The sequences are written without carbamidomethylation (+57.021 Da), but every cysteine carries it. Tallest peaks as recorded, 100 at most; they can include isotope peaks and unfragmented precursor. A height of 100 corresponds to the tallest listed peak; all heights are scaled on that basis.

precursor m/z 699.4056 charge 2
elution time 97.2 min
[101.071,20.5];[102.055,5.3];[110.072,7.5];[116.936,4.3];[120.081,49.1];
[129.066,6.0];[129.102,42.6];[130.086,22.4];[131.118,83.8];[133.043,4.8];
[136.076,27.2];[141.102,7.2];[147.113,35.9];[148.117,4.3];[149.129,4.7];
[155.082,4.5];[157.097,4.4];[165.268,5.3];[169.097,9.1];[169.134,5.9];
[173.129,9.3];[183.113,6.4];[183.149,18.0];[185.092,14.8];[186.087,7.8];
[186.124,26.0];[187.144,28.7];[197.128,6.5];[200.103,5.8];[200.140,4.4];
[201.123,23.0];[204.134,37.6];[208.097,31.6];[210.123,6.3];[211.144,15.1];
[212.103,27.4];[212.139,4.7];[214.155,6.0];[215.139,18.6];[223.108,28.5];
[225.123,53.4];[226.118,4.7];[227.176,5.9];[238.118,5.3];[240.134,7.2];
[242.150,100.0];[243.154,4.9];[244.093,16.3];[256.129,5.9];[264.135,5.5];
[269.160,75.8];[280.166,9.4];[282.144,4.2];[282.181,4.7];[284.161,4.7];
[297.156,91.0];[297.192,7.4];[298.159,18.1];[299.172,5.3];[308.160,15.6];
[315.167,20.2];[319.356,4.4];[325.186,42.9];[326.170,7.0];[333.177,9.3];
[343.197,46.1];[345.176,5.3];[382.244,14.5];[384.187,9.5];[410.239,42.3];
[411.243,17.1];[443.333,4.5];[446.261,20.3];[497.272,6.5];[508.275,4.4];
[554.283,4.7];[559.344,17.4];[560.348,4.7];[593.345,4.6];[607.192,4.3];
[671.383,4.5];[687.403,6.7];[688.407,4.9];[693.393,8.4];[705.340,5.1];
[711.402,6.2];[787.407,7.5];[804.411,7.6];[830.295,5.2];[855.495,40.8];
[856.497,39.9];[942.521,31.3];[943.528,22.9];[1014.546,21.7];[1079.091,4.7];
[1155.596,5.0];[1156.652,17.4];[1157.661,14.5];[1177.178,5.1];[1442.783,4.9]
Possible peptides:
- LQTLSPAQLLEGK [secure]
PTMs: none; Calculated mass: 1396.7926 Da; Mass error: +2.9 ppm; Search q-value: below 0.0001; From protein: V-set and immunoglobulin domain-containing protein 10 (Vsig10, D3YX43); Protein positions: 292-304; Protein's organism: Mus musculus; Neutral mass: 1396.797 Da; Residues the ladder does not order: L1-Q2, P6-A7
Ions assigned:
101.071 immonium Q
102.055 immonium E
129.102 y1-H2O
130.086 y1-NH3
147.113 y1
148.117 y1 iso1
186.124 y2-H2O
204.134 y2
214.155 a2
225.123 b2-NH3
238.118 SPA-H2O internal
242.150 b2
243.154 b2 iso1
256.129 SPA internal
297.156 PAQ internal
298.159 PAQ internal iso1
315.167 y3-H2O
325.186 b3-H2O
326.170 b3-NH3
333.177 y3
343.197 b3
384.187 SPAQ internal
410.239 PAQL internal
411.243 PAQL internal iso1
446.261 y4
559.344 y5
560.348 y5 iso1
687.403 y6
688.407 y6 iso1
693.393 b7-H2O
711.402 b7
855.495 y8
856.497 y8 iso1
942.521 y9
943.528 y9 iso1
1156.652 y11
1157.661 y11 iso1

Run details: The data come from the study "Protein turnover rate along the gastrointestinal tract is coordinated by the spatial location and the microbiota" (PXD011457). The specimen is from Mus musculus. The sample: fraction: SAX fraction pH 11. enzyme=trypsin. For these spectra the fragmentation method was HCD.